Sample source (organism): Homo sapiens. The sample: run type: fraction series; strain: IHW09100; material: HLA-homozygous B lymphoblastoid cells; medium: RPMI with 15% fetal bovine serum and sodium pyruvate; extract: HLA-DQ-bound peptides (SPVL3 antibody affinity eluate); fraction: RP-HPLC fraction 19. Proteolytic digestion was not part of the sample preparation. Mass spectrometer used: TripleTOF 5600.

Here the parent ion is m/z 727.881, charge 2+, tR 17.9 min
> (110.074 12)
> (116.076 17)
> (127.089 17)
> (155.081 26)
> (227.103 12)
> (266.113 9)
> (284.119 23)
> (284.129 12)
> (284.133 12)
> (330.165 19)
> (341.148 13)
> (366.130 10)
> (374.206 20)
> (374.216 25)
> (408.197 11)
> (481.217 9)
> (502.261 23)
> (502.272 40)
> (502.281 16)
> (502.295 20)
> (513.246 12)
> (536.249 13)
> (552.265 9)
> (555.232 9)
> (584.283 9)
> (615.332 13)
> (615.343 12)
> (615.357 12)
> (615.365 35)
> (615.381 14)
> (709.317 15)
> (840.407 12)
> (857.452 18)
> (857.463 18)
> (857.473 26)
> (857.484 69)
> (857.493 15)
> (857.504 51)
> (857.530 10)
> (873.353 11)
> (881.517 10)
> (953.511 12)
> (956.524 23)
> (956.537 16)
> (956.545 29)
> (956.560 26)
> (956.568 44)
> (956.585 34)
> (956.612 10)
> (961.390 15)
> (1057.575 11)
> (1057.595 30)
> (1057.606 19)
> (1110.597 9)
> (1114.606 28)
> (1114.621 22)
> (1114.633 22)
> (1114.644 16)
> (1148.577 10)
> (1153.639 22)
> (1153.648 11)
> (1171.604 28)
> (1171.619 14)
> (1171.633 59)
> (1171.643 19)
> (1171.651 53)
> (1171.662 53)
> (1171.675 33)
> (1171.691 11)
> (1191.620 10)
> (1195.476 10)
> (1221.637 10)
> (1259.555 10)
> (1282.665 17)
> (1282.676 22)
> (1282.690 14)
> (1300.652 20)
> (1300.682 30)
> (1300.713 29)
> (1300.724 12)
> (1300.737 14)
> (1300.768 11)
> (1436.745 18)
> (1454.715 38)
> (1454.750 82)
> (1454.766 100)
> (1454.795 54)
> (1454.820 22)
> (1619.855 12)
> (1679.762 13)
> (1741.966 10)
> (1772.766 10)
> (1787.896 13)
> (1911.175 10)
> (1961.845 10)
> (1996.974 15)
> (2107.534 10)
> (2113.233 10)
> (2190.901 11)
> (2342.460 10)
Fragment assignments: y4 (374.216), y5 (502.272), y6 (615.357), y8 (857.484), y9 (956.545), y10 (1057.595), y11 (1114.621), y12 (1171.643), y13 (1300.682), b2 (155.081), b3 (284.129), b4 (341.148), b9 (840.407), b10 (953.511), y12-H2O (1153.639), y13-H2O (1282.676), b3-H2O (266.113), b8-H2O (709.317), a2 (127.089), precursor (1454.766), internal PEG (284.119), internal TVE (330.165)
ID: GPEGGTVELIQGRAA
Conf.: 0.99
Theoretical neutral mass: 1453.7525 Da; Intensity explained: 28%; From protein: Endoglin (ENG, P17813); Protein positions: 498-512; Taxon: Homo sapiens; Measured neutral mass: 1453.747 Da; Order not fixed by the main ion series: G1-P2, E8-L9, G12-A15